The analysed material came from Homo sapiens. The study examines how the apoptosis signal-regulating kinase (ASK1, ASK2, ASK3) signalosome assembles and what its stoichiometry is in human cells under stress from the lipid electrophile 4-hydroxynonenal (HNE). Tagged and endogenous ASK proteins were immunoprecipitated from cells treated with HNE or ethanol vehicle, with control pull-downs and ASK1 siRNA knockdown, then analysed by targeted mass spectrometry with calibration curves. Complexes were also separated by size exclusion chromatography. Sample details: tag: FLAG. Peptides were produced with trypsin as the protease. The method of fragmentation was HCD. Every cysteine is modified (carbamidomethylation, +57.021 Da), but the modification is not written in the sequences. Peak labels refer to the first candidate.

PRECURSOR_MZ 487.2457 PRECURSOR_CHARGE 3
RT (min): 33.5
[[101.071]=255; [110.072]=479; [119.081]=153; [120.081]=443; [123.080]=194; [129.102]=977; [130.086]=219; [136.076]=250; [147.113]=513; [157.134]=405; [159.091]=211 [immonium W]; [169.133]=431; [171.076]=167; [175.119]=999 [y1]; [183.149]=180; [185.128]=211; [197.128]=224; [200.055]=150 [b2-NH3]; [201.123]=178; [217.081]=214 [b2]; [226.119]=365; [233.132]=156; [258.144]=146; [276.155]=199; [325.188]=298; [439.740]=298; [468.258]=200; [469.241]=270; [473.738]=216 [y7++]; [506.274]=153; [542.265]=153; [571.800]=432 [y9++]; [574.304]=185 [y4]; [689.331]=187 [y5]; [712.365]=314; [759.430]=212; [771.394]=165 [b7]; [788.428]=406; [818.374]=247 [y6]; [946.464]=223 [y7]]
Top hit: TN(+0.98)TPVKEDWNVR 0.99
Modifications: deamidation on N2 | Chemical formula: C63H98N18O22 | Share of listed intensity explained: 28% | Bond coverage: 7 of 11 | Residues whose order the peaks leave open: T1-N2, P4-V5, W9-V11